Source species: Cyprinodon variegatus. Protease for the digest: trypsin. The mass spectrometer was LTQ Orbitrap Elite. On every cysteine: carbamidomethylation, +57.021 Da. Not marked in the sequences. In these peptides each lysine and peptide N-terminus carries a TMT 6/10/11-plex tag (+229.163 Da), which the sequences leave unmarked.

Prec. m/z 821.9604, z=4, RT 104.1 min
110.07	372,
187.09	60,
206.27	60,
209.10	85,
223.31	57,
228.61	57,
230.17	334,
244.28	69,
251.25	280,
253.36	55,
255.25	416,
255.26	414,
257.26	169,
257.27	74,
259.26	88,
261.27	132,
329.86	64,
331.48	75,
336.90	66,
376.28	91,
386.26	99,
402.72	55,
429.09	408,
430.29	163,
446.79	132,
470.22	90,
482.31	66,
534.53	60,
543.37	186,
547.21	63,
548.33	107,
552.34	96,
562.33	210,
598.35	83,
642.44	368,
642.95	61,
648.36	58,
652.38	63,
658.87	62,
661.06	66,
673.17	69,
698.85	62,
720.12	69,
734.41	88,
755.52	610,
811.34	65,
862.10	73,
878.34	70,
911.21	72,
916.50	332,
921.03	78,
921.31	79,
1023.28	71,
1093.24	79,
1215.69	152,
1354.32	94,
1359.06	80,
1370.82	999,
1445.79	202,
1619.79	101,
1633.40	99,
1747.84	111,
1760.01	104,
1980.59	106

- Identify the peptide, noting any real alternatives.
  SIIVLHACAHNPTGVDPKPEQWK - 0.99

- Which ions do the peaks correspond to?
  376.28 is y1, 916.50 is y5, 1370.82 is y7, 430.29 is b2, 543.37 is b3, 642.44 is b4, 755.52 is b5, 446.79 is b6^2, 482.31 is b7^2, 562.33 is b8^2, 1445.79 is b11, 209.10 is int. HA, 470.22 is int. PTGVD, 110.07 is Imm-H, 230.17 is tag ion

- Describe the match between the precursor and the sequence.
  That is an error of +0.5 ppm, since the calculated m/z is 821.9600.

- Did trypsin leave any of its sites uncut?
  The peptide contains none.

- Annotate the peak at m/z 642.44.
  m/z 642.44 is identified as b4, representing the first 4 residues (SIIV), charge 1+.

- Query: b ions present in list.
  b2, b3, b4, b5, b6, b7, b8 and b11.